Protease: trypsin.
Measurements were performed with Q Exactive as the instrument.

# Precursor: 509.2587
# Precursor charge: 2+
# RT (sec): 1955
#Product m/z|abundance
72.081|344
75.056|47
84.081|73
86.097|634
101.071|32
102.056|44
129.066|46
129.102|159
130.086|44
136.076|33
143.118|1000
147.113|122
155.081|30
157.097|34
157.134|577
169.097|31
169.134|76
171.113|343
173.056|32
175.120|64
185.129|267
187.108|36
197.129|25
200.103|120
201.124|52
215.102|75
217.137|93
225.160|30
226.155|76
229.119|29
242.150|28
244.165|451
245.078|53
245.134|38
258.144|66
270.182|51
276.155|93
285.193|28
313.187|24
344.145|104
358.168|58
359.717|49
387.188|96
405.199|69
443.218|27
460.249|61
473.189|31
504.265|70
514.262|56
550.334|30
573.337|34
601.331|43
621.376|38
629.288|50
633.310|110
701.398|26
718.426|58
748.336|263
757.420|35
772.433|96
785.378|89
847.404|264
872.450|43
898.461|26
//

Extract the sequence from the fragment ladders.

At charge 2+, a precursor m/z of 509.2587 gives a neutral mass of 1016.503 Da.

y ions read from the C-terminal end; the starting point is water plus a proton (19.018):
y1 147.113: +128.095 = K
y2 276.155: +129.042 = E
y3 405.199: +129.044 = E
y4 504.265: +99.066 = V
y5 633.310: +129.045 = E
y6 748.336: +115.026 = D
y7 847.404: +99.068 = V
Last y -> MH+ (whole peptide): 170.11 = a gap that fits A + V, or G + L/I (order open)

b ions in order from the N-terminus, measured from a proton (1.007):
b2 171.113: +170.106 = a gap that fits A + V, or G + L/I (order open)
b3 270.182: +99.069 = V

These steps get as far as [170.106]VDEVEEK, leaving the gaps open.

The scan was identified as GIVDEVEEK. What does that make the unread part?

GI accounts for the 170.106 gap (calc. 170.106).
The peptide's calculated mass is 1016.503 Da.

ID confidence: almost certain, 99%
Assignments:
72.08: V immonium
84.08: K-NH3 immonium
86.10: L/I immonium
102.06: E immonium
129.10: y1-H2O
130.09: y1-NH3
143.12: a2
147.11: y1
171.11: b2
187.11: internal-VD-CO
201.12: internal-EV-CO
215.10: internal-VD
229.12: internal-EV
245.08: internal-DE
258.14: y2-H2O
270.18: b3
276.16: y2
344.15: internal-VDE
387.19: y3-H2O
405.20: y3
473.19: internal-DEVE
504.27: y4
633.31: y5
748.34: y6
847.40: y7
Probable second peptide in the scan: IMAQLPTSR/2 at m/z 508.78, with y1 175.12, b2 245.13, y4 460.25, y5 573.34, y6 701.40, y7 772.43